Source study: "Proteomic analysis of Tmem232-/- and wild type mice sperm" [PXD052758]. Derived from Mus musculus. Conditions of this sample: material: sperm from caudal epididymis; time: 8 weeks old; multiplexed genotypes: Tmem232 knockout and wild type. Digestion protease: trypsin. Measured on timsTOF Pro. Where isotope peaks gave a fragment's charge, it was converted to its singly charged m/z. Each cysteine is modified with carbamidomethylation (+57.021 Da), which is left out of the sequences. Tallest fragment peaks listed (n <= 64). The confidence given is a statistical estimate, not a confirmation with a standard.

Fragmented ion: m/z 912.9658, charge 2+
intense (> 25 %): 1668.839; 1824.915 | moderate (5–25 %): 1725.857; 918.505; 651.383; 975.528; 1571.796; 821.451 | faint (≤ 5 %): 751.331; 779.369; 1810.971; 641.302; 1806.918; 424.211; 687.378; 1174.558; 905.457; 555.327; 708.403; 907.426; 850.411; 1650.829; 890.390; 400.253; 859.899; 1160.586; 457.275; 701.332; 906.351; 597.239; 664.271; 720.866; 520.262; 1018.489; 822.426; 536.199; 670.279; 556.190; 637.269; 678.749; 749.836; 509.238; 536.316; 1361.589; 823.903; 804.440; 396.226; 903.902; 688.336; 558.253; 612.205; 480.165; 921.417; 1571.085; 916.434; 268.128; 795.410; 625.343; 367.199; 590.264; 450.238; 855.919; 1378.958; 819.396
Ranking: {"VGPP(ox)GPSGNAGPP(ox)GPPGPVGK": "90%"}
Modified residues: oxidation on P4 and oxidation on P13 | Molecular formula: C80H125N23O26 | Calculated mass: 1823.9166 Da | Mass error: +0.2 ppm | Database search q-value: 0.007
Peak assignments: y4+ (400.253), y5+ +G (457.275), y7+ +PP (651.383), y8+ +G (708.403), y9+ +P(ox) (821.451), y10+ +P (918.505), y11+ +G (975.528), y18+ (1571.796), y19+ +P (1668.839), y20+ +G (1725.857), b4+ (367.199), b9+ (779.369), b10+ +A (850.411), b11+ +G (907.426), b14+ +PP(ox)G (1174.558), y17-H2O++ (720.866), y19-H2O+ (1650.829), b11-NH3+ (890.390), parent+ (1824.915), internal GPP(ox) (268.128), internal PP(ox)GPSG (509.238)